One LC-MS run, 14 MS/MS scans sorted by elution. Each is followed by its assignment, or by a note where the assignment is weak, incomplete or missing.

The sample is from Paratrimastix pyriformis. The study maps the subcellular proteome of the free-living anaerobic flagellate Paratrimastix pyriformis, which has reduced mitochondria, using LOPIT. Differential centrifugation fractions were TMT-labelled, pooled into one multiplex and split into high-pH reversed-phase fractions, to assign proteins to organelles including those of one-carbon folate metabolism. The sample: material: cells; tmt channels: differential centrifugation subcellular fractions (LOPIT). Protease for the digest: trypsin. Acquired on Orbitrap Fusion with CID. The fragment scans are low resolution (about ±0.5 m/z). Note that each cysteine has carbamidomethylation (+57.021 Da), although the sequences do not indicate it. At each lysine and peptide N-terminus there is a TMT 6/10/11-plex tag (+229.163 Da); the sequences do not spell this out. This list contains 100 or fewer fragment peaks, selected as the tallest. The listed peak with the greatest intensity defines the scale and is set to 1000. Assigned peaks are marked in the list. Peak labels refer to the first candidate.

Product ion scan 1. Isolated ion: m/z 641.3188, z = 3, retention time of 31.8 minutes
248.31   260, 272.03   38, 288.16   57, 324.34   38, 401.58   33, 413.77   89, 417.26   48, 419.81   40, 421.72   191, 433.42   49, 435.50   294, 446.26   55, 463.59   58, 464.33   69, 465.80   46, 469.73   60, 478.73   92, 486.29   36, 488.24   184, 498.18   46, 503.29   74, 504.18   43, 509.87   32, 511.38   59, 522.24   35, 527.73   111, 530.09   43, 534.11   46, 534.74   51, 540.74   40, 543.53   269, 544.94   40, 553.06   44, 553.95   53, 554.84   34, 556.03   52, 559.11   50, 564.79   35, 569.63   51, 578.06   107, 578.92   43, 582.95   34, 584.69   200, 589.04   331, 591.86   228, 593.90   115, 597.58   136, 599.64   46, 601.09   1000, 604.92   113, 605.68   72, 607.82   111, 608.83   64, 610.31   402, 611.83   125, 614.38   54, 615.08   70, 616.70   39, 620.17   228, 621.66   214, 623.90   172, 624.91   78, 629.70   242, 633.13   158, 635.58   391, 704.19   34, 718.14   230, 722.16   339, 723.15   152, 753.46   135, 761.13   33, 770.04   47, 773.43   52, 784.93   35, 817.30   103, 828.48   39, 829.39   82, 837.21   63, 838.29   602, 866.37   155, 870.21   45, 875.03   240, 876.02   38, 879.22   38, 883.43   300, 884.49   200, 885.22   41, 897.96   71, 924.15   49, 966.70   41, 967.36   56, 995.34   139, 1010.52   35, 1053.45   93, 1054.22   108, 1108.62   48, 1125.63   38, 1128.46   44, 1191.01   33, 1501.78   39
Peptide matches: unassigned

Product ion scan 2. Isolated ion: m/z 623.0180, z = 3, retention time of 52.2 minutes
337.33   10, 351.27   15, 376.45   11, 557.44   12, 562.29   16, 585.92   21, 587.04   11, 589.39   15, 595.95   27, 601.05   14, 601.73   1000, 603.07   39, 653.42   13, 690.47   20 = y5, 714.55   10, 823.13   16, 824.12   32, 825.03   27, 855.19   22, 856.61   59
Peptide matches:
1. NKPTMM(+15.99)GAGEK [0.50]
2. NKPTM(+15.99)MGAGEK [0.40]

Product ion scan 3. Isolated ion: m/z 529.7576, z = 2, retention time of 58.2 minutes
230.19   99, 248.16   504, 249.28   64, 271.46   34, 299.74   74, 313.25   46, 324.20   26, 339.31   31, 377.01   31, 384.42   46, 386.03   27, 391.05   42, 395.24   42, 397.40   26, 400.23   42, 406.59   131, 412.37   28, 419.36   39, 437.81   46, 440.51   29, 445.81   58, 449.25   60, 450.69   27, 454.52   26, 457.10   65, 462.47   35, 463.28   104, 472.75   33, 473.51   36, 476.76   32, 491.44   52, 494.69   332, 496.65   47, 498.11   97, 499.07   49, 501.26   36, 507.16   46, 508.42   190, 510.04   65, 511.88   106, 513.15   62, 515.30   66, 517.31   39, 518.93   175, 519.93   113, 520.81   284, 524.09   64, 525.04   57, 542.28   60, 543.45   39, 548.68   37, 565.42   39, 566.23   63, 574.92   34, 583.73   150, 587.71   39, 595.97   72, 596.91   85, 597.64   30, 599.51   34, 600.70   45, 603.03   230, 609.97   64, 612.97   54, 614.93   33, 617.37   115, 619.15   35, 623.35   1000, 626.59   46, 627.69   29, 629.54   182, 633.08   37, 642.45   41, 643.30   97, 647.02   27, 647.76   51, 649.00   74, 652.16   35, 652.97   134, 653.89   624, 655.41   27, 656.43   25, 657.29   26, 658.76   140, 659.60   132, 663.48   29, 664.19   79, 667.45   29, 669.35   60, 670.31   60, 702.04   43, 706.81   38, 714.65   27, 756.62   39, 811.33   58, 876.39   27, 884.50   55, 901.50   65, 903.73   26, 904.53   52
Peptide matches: no confident match

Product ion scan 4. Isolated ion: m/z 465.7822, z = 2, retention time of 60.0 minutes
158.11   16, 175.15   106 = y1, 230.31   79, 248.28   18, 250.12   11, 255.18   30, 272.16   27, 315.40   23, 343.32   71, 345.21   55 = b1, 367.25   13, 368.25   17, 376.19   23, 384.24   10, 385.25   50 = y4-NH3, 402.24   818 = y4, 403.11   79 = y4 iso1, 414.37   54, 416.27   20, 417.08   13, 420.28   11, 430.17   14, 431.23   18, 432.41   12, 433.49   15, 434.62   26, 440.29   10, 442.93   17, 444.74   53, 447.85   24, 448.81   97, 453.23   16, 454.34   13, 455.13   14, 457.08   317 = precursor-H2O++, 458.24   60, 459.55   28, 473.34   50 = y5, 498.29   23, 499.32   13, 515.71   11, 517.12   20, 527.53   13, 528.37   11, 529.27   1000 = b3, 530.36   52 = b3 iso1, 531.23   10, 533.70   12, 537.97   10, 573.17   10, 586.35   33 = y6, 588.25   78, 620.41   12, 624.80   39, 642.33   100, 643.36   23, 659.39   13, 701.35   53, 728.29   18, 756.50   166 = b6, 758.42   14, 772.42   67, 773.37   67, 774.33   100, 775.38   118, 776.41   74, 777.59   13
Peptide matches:
1. DIAVAGR [0.20]
2. DLAGAVR [0.15]
3. VEAGIGR [0.10]
4. VEGAGLR [0.05]

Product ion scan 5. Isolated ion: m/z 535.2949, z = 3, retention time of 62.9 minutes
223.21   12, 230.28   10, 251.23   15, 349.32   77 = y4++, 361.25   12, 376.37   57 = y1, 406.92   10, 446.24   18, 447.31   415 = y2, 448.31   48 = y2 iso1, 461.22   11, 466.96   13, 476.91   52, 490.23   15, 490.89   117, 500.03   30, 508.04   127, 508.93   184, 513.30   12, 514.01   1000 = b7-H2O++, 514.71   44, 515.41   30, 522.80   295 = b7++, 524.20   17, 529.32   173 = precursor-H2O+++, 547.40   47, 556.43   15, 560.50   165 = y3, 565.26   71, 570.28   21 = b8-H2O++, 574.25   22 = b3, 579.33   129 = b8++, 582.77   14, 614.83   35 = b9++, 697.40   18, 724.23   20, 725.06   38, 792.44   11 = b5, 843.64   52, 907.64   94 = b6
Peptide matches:
1. ACLM(+15.99)ADHIAK [0.99]
Mods: oxidation on M4 | Calculated mass: 1602.8628 Da | Intensity explained: 72% | Backbone bonds with an ion: 6 of 9

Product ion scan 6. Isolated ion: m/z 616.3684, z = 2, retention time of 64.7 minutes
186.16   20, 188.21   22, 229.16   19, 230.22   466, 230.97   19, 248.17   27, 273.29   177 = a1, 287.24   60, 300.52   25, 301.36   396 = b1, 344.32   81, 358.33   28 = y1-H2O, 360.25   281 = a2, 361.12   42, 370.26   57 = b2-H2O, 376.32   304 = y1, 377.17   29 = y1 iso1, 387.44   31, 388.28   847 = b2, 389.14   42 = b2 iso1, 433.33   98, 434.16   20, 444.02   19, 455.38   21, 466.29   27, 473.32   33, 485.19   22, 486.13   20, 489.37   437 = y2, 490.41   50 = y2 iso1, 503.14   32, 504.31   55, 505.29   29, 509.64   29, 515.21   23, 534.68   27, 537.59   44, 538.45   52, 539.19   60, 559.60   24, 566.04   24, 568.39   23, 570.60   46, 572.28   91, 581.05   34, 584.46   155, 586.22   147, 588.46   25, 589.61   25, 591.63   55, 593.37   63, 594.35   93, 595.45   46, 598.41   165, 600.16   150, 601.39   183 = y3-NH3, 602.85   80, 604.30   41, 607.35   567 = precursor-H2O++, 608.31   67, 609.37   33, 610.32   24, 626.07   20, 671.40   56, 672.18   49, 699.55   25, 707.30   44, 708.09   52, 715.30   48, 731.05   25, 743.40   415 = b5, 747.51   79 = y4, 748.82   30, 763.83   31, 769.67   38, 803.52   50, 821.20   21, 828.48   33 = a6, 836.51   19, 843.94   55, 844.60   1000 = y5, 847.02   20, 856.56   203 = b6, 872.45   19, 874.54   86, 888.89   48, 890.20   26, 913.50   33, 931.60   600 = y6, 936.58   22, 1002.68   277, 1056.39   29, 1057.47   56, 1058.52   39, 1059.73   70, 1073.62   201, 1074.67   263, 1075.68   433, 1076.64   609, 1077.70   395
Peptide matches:
1. ASPEELK [0.45]

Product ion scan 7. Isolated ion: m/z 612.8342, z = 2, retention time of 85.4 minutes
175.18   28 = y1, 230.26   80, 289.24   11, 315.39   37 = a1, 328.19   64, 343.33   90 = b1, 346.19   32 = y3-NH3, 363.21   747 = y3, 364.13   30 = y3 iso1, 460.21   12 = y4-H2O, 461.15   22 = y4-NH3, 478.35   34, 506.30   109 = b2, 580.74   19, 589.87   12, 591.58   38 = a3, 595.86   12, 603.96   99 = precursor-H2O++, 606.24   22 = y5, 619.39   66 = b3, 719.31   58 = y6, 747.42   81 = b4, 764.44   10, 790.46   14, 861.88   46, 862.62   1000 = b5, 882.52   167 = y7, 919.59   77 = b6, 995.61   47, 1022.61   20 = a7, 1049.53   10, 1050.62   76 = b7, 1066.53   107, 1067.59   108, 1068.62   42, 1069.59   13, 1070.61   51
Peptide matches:
1. LYLQDGMR [0.99]
Mods: only the fixed ones | Calculated mass: 1223.6535 Da | Intensity explained: 81% | Backbone bonds with an ion: 7 of 7

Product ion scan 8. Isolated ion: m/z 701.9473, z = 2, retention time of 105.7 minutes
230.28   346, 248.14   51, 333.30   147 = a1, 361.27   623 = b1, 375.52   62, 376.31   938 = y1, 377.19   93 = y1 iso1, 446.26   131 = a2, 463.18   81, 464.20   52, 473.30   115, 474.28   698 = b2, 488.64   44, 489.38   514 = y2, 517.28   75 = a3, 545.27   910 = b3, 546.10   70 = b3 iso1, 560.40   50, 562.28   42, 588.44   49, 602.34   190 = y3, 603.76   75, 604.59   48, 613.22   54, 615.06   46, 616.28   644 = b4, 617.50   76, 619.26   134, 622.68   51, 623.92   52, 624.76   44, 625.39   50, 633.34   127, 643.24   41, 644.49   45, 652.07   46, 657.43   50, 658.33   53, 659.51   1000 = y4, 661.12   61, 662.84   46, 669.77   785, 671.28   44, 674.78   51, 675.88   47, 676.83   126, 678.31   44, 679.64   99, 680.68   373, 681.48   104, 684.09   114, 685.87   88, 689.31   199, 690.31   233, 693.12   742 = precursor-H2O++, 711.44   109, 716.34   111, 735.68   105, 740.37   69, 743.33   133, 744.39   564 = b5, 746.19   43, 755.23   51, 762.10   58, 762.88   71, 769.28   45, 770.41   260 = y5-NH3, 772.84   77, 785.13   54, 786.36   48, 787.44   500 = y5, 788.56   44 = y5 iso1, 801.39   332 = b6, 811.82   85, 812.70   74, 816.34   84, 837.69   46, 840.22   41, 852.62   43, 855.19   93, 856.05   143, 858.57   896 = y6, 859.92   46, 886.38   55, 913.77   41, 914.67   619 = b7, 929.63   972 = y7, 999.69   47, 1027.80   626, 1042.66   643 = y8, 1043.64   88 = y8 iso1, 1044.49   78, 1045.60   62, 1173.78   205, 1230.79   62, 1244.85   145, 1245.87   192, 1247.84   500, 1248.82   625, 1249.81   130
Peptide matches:
1. MLAAQGLIK [0.90]
Mods: only the fixed ones | Calculated mass: 1401.8783 Da | Intensity explained: 57% | Backbone bonds with an ion: 8 of 8

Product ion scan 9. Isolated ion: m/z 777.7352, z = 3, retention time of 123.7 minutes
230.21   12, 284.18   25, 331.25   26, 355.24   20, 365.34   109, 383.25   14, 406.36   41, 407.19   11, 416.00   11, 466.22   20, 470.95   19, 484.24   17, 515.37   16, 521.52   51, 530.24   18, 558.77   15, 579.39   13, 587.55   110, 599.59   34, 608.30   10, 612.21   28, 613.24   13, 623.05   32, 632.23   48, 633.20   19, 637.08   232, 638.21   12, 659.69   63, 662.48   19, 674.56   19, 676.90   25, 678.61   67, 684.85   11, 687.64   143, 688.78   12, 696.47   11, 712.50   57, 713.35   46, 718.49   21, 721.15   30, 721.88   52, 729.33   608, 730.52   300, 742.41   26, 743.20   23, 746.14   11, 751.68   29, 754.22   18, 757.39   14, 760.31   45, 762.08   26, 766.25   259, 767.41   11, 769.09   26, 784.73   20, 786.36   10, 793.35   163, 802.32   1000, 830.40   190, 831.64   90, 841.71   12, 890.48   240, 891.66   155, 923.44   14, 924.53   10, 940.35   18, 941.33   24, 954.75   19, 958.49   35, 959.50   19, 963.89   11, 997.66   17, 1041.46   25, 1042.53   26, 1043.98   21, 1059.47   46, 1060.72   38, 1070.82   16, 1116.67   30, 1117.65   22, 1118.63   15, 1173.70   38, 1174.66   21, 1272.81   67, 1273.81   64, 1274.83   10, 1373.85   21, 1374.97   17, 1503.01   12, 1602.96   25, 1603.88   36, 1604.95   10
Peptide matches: unassigned

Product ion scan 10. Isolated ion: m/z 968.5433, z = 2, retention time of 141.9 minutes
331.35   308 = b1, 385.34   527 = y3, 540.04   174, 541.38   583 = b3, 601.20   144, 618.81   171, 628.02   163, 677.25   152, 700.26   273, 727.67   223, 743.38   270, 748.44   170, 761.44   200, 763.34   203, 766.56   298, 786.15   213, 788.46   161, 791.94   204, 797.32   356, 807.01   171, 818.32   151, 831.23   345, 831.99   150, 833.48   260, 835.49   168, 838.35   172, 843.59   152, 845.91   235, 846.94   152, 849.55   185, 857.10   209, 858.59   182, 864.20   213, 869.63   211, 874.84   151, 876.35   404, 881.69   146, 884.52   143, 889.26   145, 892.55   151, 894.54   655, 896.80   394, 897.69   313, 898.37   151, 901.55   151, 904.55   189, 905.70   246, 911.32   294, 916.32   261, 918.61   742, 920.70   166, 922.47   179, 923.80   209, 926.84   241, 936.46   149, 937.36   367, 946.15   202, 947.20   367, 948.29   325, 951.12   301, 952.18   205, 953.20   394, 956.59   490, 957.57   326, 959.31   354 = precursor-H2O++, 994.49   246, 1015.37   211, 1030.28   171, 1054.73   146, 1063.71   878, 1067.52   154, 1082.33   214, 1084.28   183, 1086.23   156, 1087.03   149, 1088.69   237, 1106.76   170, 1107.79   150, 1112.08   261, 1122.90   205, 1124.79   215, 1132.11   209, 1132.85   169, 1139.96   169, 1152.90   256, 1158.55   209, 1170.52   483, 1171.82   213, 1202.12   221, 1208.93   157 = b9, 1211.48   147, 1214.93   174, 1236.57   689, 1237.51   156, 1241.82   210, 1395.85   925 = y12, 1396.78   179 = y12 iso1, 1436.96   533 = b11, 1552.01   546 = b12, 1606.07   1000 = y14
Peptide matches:
1. TPLPPMQTLLDDPLR [0.95]
Mods: only the fixed ones | Calculated mass: 1935.0702 Da | Intensity explained: 19% | Backbone bonds with an ion: 5 of 14

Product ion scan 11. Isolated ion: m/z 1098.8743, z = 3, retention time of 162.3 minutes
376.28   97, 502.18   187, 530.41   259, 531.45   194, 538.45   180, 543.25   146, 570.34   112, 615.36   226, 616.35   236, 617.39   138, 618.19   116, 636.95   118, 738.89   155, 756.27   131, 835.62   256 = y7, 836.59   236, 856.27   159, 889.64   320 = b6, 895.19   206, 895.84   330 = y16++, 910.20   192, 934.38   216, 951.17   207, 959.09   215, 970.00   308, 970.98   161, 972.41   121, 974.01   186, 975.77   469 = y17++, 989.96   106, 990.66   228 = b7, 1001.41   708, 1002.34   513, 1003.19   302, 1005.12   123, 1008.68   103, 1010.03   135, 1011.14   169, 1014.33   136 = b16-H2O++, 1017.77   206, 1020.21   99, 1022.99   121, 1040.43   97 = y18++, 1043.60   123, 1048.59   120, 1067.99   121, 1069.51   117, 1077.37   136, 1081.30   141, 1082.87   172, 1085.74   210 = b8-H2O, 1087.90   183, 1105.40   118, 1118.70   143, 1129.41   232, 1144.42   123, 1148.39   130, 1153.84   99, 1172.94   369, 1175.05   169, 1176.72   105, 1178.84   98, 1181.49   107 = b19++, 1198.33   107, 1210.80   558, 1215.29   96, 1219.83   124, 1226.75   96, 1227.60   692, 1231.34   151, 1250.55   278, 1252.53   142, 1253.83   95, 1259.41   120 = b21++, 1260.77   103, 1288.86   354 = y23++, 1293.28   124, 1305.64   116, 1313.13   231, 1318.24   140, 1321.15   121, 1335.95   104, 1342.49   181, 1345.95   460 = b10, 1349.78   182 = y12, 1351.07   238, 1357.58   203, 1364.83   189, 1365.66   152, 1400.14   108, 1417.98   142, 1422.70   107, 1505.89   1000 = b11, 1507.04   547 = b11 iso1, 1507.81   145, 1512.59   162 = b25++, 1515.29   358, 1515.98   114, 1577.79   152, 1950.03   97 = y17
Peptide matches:
1. EACEAVTILECPPM(+15.99)VVCGVVGYIETPR [0.90]
Mods: oxidation on M14 | Calculated mass: 3293.6007 Da | Intensity explained: 25% | Backbone bonds with an ion: 11 of 26

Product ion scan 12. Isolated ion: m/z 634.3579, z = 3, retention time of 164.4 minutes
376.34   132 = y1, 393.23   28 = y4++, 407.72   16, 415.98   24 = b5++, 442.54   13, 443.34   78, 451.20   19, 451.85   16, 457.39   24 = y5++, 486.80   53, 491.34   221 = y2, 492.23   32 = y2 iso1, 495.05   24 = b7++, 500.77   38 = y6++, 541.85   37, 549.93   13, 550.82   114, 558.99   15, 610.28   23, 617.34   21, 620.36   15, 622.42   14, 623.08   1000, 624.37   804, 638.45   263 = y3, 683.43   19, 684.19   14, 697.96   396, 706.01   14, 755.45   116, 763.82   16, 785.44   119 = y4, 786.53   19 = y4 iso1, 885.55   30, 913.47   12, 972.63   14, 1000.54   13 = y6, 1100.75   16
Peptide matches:
1. LVLQM(+15.99)ASQFFDK [0.99]
Mods: oxidation on M5 | Calculated mass: 1900.0534 Da | Intensity explained: 24% | Backbone bonds with an ion: 7 of 11

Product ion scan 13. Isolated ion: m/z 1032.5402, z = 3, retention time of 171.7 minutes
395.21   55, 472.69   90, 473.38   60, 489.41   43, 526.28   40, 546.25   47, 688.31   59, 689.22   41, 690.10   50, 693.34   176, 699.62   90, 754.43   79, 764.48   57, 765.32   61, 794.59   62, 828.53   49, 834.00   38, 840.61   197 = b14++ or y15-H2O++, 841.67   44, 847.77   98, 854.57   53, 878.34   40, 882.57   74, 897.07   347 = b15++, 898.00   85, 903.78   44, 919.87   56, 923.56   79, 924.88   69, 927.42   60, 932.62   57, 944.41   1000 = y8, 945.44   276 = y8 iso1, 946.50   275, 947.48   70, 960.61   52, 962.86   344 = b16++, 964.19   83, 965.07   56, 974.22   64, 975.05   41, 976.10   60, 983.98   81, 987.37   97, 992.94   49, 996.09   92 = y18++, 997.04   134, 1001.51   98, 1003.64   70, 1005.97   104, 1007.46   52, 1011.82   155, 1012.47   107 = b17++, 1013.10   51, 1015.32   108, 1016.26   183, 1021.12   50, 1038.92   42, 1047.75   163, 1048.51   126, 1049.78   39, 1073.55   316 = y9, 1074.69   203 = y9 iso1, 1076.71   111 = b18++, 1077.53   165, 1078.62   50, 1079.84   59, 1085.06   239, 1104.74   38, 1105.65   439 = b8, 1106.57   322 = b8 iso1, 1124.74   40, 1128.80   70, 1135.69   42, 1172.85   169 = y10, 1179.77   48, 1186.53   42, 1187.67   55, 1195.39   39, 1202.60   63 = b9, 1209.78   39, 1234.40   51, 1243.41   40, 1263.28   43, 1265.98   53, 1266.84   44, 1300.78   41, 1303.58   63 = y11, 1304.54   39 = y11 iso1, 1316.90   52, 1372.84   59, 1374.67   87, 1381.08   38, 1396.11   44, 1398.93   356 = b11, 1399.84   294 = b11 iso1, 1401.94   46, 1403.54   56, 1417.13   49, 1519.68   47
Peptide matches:
1. LLGTEACMPPVPALLMVEPPCSLQSR [0.90]
Mods: only the fixed ones | Calculated mass: 3094.5890 Da | Intensity explained: 45% | Backbone bonds with an ion: 7 of 25

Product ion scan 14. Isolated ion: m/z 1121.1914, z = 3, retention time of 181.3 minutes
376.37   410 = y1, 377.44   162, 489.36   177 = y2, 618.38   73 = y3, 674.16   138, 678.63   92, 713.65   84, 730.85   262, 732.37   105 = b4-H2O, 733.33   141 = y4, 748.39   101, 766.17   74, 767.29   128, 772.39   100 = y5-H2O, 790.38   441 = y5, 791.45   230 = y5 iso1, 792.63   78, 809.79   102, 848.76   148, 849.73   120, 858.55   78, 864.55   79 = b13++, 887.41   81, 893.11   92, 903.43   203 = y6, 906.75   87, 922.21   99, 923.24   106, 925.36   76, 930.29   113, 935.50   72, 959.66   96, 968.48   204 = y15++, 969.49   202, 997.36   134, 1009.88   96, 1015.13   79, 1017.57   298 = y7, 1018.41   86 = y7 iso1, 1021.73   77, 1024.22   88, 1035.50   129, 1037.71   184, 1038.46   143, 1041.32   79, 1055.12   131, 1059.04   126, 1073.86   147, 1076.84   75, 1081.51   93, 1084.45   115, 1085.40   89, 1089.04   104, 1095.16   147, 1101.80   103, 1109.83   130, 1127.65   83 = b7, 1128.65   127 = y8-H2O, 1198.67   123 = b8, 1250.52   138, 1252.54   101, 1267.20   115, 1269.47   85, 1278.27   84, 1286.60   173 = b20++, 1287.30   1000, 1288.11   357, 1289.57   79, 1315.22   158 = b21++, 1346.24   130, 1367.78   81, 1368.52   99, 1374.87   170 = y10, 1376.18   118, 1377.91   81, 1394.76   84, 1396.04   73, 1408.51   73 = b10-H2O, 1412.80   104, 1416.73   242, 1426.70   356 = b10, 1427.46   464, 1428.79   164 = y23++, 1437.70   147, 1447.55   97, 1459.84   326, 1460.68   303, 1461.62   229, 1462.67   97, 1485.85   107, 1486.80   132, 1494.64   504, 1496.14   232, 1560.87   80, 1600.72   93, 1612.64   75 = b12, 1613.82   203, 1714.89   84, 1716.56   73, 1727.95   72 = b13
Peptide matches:
1. FEDEDDM(+15.99)ADIGEDLFDLENLGDELK [0.99]
Mods: oxidation on M7 | Calculated mass: 3360.5485 Da | Intensity explained: 27% | Backbone bonds with an ion: 14 of 24